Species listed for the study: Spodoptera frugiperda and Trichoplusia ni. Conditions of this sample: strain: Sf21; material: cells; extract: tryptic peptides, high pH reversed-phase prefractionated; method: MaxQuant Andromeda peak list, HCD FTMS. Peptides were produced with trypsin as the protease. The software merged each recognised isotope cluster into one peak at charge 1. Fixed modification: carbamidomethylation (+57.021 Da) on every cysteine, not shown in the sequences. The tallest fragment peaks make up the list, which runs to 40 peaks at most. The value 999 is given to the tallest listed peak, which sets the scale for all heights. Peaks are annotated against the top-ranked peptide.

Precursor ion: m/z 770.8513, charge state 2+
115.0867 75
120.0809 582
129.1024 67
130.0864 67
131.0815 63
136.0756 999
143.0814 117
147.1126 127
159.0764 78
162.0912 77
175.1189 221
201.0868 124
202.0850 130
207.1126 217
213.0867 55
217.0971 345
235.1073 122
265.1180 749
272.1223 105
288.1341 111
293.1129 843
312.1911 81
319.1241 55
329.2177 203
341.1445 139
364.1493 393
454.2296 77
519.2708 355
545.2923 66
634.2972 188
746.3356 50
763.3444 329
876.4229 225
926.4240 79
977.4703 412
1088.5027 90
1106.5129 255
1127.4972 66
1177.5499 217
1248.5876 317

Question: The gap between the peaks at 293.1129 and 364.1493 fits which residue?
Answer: The two peaks differ by 71.0364; this matches alanine (A), residue mass 71.0371.

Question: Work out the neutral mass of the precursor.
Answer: In daltons, 1539.688, from (m/z − 1.00728) × 2.

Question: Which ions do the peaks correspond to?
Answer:
mz,ion
115.0867,int. AA-CO
136.0756,immonium Y
143.0814,int. AA
175.1189,y1
201.0868,int. EA
265.1180,a2
272.1223,int. EAA
293.1129,b2
364.1493,b3
519.2708,y4
634.2972,y5
763.3444,y6
876.4229,y7
977.4703,y8
1088.5027,y9-H2O
1106.5129,y9
1177.5499,y10
1248.5876,y11

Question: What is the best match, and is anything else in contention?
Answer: YEAAETLEDCALR
Reliability: near certain

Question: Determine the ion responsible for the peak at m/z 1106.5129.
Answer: m/z 1106.5129 = y9; the last 9 residues (ETLEDCALR), charge 1+.